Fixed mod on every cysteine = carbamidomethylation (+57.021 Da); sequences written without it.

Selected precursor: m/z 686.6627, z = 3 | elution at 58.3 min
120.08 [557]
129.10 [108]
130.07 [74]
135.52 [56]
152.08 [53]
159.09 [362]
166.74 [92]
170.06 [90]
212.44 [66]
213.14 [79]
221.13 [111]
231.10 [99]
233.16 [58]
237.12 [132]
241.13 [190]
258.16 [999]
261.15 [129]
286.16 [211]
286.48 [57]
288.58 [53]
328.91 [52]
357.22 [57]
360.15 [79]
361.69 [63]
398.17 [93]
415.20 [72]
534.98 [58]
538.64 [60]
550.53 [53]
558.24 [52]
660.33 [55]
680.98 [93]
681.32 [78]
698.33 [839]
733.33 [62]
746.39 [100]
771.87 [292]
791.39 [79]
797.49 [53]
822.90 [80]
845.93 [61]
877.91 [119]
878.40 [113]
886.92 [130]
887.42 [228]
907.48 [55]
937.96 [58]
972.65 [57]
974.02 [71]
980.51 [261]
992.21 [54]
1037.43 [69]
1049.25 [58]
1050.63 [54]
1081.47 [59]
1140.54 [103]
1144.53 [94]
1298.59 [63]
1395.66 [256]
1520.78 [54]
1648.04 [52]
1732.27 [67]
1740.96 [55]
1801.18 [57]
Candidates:
1. WVETFPSACPHWLWGGK (0.99)
Molecular formula: C99H132N24O23S | Calculated mass: 2056.9618 Da | Precursor error: +2.2 ppm | Bond coverage: 9 of 16 | Organism: Homo sapiens
Explained peaks: 120.08 Imm-F; 129.10 y1-H2O; 159.09 Imm-W; 231.10 internal-ET; 258.16 a2; 261.15 y3; 286.16 b2; 415.20 b3; 680.98 p-NH3^3; 698.33 y12^2; 746.39 y6; 771.87 y13^2; 877.91 y15-H2O^2; 878.40 y15-NH3^2; 886.92 y15^2; 887.42 y15^2 13C; 980.51 y8; 1140.54 y9; 1298.59 y11; 1395.66 y12

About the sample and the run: The sample is from Homo sapiens. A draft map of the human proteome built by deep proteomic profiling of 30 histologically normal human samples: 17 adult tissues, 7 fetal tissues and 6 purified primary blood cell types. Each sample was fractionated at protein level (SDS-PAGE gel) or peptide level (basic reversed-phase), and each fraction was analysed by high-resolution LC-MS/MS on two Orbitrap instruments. The sample: clinical group: histologically normal; time: adult; material: liver; extract: SDS-PAGE gel protein fractionation; method: gel fractionation, LTQ Orbitrap Velos; fraction: 05. Peptides were produced with trypsin as the protease. Fragmentation was carried out by HCD.